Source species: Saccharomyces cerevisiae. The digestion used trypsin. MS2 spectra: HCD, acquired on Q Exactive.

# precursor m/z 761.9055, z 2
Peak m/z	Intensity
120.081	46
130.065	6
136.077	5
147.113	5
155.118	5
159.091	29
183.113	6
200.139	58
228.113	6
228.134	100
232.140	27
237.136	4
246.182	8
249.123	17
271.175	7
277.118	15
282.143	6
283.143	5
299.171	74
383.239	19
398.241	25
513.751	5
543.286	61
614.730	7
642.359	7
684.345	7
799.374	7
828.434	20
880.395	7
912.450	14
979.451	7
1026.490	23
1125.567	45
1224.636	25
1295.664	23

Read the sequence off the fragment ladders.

The precursor m/z of 761.9055 at charge 2+ translates to a neutral mass of 1521.796 Da.

y series read C-terminus first; origin at water plus a proton (19.018):
y1 147.113: +128.095 = K
y2 246.182: +99.069 = V
y3 383.239: +137.057 = H
y5 684.345: +301.106 = tentatively D + W, order unknown
y6 799.374: +115.029 = D
y7 912.450: +113.076 = L/I
y8 1026.490: +114.040 = N
y9 1125.567: +99.077 = V
y10 1224.636: +99.069 = V
y11 1295.664: +71.028 = A
Taking the last y ion from MH+ leaves 227.14 = tentatively A + R, or L/I + N, or Q + V, order unknown

Reading from the N-terminal end, the b series starts at a proton (1.007):
b2 228.134: +227.127 = tentatively A + R, or L/I + N, or Q + V, order unknown
b3 299.171: +71.037 = A
b4 398.241: +99.070 = V

These steps get as far as [227.127 Da]AVVNLD[301.106 Da]HVK, leaving the gaps open. Mass does not tell L from I, so L stands for either.

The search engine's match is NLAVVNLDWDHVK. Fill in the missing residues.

NL accounts for the 227.127 gap (calc. 227.127).
WD accounts for the 301.106 gap (calc. 301.106).
The peptide's calculated mass is 1521.794 Da.

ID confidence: near certain, 99%
Fragment assignments: 147.113 is y1, 246.182 is y2, 383.239 is y3, 684.345 is y5, 799.374 is y6, 912.450 is y7, 1026.490 is y8, 513.751 is y8 2+, 1125.567 is y9, 1224.636 is y10, 1295.664 is y11, 228.134 is b2, 299.171 is b3, 398.241 is b4, 282.143 is b3-NH3, 200.139 is a2, 271.175 is a3, 237.136 is internal HV, 159.091 is imm W